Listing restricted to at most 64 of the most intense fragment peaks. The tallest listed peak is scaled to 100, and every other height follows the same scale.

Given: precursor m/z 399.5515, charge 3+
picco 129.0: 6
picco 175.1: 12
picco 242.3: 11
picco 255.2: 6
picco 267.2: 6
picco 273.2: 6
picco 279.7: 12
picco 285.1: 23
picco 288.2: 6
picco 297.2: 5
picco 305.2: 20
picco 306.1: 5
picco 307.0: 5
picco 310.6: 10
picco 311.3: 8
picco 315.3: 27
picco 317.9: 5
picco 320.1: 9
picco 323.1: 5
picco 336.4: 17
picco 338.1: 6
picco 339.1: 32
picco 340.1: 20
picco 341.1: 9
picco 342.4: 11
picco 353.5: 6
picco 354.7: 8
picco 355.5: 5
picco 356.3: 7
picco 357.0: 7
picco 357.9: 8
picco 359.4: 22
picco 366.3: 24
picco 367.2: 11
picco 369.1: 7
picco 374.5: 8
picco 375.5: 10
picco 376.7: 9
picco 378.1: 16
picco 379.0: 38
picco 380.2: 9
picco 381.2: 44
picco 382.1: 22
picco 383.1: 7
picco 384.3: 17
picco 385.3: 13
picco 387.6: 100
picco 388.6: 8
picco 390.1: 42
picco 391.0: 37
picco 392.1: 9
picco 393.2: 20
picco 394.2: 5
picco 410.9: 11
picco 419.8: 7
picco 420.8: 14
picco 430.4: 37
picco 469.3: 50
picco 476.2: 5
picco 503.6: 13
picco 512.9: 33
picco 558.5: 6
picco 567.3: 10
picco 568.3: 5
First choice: ATSPGPGAQAAIR
Estimated probability: 0.99
Alternatives: none
Calculated monoisotopic mass: 1195.6309 Da
Error: +1.4 ppm
Measured neutral mass: 1195.633 Da
Fragment ions: 175.1 = y1; 242.3 = b3-H2O; 288.2 = y2; 315.3 = y6^2; 359.4 = y3; 384.3 = b9^2; 420.8 = y9^2; 430.4 = y4; 469.3 = y10^2; 512.9 = y11^2; 558.5 = y5

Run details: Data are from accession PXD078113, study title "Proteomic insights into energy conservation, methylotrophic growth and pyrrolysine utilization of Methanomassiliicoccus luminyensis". Derived from Methanomassiliicoccus luminyensis B10. Digestion of the proteins employed trypsin. How were the spectra acquired? On LTQ Orbitrap, using CID. MS2 resolution: low (0.5 m/z tolerance).